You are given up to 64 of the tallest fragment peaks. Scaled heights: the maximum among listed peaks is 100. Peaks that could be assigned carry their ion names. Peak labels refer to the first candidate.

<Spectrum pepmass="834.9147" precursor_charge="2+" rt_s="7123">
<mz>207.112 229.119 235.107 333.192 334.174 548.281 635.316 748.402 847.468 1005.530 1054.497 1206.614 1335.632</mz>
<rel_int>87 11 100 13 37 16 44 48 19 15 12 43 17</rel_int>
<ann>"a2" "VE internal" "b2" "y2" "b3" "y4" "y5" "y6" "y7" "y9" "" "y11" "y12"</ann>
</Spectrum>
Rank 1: SFVESNGTVLSTNWK
P(correct): 0.99
Other candidates: none
Elemental formula: C74H113N19O25; Monoisotopic mass: 1667.8155 Da; Error: -0.4 ppm; Bond coverage: 9 of 14; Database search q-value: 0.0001; Order not fixed by the main ion series: S1-F2, S5-N6, G7-T8, T12-N13, W14-K15

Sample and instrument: Proteins were subjected to digestion with trypsin. Spectra were acquired on Q Exactive.